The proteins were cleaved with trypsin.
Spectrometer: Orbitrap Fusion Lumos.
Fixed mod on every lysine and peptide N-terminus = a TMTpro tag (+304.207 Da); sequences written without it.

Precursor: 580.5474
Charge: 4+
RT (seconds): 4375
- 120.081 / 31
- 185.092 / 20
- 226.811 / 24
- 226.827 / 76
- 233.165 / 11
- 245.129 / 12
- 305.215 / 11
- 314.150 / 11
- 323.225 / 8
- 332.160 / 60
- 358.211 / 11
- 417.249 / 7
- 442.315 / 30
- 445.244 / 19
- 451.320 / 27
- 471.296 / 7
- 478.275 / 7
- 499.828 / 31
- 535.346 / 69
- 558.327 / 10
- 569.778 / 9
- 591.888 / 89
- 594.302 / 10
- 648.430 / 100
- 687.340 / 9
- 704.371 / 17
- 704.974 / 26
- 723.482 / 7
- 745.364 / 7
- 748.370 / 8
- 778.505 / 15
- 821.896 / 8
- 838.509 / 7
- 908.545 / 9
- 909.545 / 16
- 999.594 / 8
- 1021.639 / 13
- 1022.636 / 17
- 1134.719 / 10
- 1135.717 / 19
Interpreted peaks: y4 478.275, y6 704.371, b9(2+) 594.302, b10(2+) 687.340, imm F 120.081, tag ion 305.215
Candidate sequences:
- AGDDAARPEWLEPEFGVR	0.60
Measured neutral mass: 2318.160 Da